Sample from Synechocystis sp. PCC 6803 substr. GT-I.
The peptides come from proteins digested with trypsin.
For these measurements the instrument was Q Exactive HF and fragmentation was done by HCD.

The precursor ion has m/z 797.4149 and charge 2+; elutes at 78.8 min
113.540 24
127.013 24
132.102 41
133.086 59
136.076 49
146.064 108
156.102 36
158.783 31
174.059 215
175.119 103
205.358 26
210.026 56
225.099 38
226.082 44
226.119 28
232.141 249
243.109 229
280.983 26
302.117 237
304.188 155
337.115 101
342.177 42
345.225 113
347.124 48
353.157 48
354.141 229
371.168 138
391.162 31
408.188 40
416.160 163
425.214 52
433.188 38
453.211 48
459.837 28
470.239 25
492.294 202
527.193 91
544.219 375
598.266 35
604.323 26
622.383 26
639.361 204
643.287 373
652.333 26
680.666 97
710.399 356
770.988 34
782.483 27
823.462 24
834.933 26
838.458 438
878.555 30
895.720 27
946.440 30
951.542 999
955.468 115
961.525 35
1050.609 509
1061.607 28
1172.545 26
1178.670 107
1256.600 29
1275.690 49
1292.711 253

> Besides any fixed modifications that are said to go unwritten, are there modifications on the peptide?
Yes. To report: acetylation on the N-terminus.

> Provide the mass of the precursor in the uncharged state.
The m/z less the proton mass (1.00728), all multiplied by 2, is 1592.815 Da.

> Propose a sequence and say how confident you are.
  (+42.01)-MQNQVLQAFFLGR - 99%

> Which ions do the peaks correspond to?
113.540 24 ?
127.013 24 ?
132.102 41 ?
133.086 59 ?
136.076 49 ?
146.064 108 a1+
156.102 36 ?
158.783 31 ?
174.059 215 b1+
175.119 103 y1+
205.358 26 ?
210.026 56 ?
225.099 38 ?
226.082 44 ?
226.119 28 ?
232.141 249 y2+
243.109 229 int QN
280.983 26 ?
302.117 237 b2+
304.188 155 ?
337.115 101 ?
342.177 42 int NQV
345.225 113 y3+
347.124 48 ?
353.157 48 ?
354.141 229 ?
371.168 138 int QNQ
391.162 31 ?
408.188 40 ?
416.160 163 b3+
425.214 52 ?
433.188 38 ?
453.211 48 ?
459.837 28 ?
470.239 25 int QNQV
492.294 202 y4+
527.193 91 b4-NH3+
544.219 375 b4+
598.266 35 ?
604.323 26 ?
622.383 26 ?
639.361 204 y5+
643.287 373 b5+
652.333 26 ?
680.666 97 ?
710.399 356 y6+
770.988 34 ?
782.483 27 ?
823.462 24 ?
834.933 26 ?
838.458 438 y7+
878.555 30 ?
895.720 27 ?
946.440 30 ?
951.542 999 y8+
955.468 115 b8+
961.525 35 ?
1050.609 509 y9+
1061.607 28 ?
1172.545 26 ?
1178.670 107 y10+
1256.600 29 ?
1275.690 49 y11-NH3+
1292.711 253 y11+

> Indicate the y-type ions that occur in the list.
y1, y2, y3, y4, y5, y6, y7, y8, y9, y10 and y11.